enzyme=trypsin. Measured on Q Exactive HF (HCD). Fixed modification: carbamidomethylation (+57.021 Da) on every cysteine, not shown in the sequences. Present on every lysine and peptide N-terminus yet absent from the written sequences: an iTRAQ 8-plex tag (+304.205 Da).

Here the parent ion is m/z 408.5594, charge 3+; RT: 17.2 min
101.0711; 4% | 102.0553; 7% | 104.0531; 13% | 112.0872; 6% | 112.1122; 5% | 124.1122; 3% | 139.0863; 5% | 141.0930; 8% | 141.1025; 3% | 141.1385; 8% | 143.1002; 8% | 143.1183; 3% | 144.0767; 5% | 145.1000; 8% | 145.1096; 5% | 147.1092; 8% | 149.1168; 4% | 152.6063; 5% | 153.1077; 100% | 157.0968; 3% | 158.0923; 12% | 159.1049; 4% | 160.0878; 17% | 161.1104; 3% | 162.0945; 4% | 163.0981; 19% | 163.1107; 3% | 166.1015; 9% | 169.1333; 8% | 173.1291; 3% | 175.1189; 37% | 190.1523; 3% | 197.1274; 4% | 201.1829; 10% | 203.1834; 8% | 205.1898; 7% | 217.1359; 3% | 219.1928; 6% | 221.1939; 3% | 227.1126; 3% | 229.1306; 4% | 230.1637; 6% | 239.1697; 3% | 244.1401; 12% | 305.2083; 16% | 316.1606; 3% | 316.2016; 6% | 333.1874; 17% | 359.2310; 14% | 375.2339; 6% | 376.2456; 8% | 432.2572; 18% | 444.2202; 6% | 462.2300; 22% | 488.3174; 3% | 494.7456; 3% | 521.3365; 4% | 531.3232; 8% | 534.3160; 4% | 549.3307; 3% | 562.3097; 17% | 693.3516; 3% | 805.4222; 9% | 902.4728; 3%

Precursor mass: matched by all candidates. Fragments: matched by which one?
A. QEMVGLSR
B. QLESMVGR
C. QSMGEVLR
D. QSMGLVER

Chosen: A (QEMVGLSR). b and y ions matched in the spectrum: 6 for A, 1 for B, 1 for C and 1 for D.

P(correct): 0.99
Fragment ions: 101.0711 (immonium Q); 102.0553 (immonium E); 104.0531 (immonium M); 112.0872 (immonium R-NH3); 158.0923 (y1-NH3); 175.1189 (y1); 244.1401 (y2-H2O); 375.2339 (y3); 432.2572 (y4); 531.3232 (y5); 534.3160 (a2); 562.3097 (b2); 693.3516 (b3)